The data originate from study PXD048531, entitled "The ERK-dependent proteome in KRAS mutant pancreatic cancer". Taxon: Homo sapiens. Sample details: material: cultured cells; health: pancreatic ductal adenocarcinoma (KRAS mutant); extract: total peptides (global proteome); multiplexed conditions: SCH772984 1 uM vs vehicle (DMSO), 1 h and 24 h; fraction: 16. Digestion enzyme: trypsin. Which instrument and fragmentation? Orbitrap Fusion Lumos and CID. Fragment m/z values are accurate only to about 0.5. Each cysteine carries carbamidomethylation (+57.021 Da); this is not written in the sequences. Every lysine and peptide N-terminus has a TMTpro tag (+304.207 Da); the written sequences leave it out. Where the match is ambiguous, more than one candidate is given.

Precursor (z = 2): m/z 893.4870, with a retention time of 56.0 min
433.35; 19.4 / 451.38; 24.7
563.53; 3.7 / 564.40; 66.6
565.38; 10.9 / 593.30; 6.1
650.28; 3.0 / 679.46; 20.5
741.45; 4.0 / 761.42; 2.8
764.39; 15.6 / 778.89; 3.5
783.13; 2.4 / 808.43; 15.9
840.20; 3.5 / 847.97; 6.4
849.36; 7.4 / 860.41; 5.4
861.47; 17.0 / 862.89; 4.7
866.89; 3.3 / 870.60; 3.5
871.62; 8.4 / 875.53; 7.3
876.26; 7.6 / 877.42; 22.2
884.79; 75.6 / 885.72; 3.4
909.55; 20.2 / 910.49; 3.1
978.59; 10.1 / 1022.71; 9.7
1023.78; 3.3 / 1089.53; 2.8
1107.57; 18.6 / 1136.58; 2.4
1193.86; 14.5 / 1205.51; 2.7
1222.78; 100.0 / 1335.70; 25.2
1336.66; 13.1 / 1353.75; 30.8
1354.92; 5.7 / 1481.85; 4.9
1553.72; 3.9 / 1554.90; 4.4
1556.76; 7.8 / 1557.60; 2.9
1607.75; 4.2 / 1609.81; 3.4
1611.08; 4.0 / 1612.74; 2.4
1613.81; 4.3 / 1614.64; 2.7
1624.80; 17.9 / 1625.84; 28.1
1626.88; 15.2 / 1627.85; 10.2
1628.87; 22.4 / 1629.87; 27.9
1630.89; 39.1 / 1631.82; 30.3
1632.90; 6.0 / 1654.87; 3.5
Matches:
1. QCGNLTEDLK (prob. 99%)
Modified residues: only the fixed ones
Formula: C63[13C]14H130N16[15N]4O25S
Precursor error: +0.4 ppm
Intensity explained: 59%
Protein match: Kinesin-like protein KIF11 (KIF11, P52732)
Matched peaks:
* 433.35 = b1 or y1-H2O
* 451.38 = y1
* 564.40 = y2
* 593.30 = b2
* 650.28 = b3
* 679.46 = y3
* 764.39 = b4
* 808.43 = y4
* 860.41 = b5-NH3
* 877.42 = b5
* 884.79 = p-H2O++
* 909.55 = y5
* 910.49 = y5 13C
* 978.59 = b6
* 1022.71 = y6
* 1023.78 = y6 13C
* 1089.53 = b7-H2O
* 1107.57 = b7
* 1136.58 = y7
* 1193.86 = y8
* 1205.51 = b8-NH3
* 1222.78 = b8
* 1335.70 = b9
* 1353.75 = y9
* 1354.92 = y9 13C